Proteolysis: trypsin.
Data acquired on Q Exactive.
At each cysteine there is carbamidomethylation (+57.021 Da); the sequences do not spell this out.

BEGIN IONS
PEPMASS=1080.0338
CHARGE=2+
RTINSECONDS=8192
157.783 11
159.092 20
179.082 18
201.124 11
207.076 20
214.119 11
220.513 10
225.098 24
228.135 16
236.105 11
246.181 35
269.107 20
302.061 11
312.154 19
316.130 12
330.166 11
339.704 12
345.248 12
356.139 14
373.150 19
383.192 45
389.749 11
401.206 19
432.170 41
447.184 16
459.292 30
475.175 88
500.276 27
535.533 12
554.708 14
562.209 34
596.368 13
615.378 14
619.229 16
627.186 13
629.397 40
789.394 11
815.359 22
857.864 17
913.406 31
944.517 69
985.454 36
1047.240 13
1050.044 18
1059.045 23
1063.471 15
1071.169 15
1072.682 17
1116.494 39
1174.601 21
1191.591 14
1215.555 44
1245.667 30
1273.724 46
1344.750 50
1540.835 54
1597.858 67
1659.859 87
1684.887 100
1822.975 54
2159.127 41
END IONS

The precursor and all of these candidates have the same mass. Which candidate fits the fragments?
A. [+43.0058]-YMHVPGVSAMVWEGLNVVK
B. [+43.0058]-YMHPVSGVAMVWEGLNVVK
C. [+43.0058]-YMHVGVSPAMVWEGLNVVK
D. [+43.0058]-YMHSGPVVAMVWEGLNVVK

Option D: [+43.0058]-YMHSGPVVAMVWEGLNVVK. Match counts for b and y ions: 12 for A, 14 for B, 12 for C and 17 for D.

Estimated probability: 0.90
Ion assignments: imm(W) = 159.092 | a1 = 179.082 | b1 = 207.076 | int(NV) = 214.119 | int(HS) = 225.098 | int(LN) = 228.135 | y2 = 246.181 | int(MH) = 269.107 | int(WE) = 316.130 | y3 = 345.248 | int(MHS) = 356.139 | int(WEG) = 373.150 | a3 = 447.184 | y4 = 459.292 | b3 = 475.175 | b4 = 562.209 | b5 = 619.229 | y6 = 629.397 | b7 = 815.359 | y8 = 944.517 | b9 = 985.454 | b10 = 1116.494 | b11 = 1215.555 | y11 = 1245.667 | y14 = 1540.835 | y15 = 1597.858 | y16 = 1684.887